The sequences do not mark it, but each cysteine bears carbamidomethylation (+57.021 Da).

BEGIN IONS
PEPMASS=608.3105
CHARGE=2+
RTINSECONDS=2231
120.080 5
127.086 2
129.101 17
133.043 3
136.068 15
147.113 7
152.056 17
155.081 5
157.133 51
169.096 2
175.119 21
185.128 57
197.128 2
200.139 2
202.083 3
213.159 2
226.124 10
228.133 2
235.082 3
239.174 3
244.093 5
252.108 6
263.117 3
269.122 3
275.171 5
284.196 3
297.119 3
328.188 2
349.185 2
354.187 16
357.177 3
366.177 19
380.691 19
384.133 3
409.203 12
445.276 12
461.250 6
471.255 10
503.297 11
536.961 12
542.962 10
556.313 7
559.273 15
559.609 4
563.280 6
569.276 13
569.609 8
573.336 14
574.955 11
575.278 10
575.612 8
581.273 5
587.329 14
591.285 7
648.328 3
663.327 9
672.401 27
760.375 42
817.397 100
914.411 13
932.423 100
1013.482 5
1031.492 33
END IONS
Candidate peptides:
1) ALVDGPCTQVR (confidence 99%)
Mods: only the fixed ones
Chemical formula: C50H86N16O17S
Theoretical neutral mass: 1214.6078 Da
Precursor error: -1.1 ppm
Share of listed intensity explained: 58%
Bonds covered: 7 of 10
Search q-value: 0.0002
From protein: Large ribosomal subunit protein eL14 (RPL14, P50914)
Taxon: Homo sapiens
Precursor neutral mass: 1214.606 Da
Order taken from the database: A1-L2, T8-V10
Peaks accounted for: 932.423 is y8, 817.397 is y7, 185.128 is b2, 157.133 is a2, 760.375 is y6, 1031.492 is y9, 175.119 is y1, 380.691 is y6++, 914.411 is y8-H2O, 409.203 is y7++, 503.297 is y4, 663.327 is y5, 1013.482 is y9-H2O, 155.081 is internal GP, 133.043 is imm C(cam), 284.196 is b3, 328.188 is internal LVD, 228.133 is internal QV, 200.139 is internal QV-CO, 127.086 is internal GP-CO, 213.159 is internal LV

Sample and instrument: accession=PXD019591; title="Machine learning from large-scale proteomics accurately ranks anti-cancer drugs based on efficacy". The sample was obtained from Homo sapiens. Recorded for this sample: material: cancer cell line. Proteins were digested with trypsin. Data acquired on Q Exactive Plus.